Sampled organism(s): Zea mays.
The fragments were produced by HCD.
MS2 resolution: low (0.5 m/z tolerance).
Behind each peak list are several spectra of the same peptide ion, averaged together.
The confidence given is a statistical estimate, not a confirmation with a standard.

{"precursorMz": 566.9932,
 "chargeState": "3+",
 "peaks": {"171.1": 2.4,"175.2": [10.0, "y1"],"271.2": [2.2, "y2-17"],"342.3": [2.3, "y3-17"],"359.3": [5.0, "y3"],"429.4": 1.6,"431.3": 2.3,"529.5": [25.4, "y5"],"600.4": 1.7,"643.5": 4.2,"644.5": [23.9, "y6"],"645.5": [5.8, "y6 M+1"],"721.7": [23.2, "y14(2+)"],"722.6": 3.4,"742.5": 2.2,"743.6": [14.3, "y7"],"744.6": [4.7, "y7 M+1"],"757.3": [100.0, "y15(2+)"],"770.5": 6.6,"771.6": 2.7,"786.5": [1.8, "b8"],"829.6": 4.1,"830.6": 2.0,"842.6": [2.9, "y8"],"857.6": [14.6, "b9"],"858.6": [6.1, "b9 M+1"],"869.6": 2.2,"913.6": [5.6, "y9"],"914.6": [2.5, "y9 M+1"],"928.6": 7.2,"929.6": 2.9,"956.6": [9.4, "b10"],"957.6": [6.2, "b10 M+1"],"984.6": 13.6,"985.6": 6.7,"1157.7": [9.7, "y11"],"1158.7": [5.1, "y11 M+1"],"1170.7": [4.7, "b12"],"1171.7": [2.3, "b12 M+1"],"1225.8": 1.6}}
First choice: SVAGARPFAVVDVAALR - 99%
Modifications: none
Formula: C76H127N23O21
Backbone bonds with an ion: 10 of 16
Residues the ladder does not order: S1-V2, G4-R6, P7-F8, V13-A14, A15-L16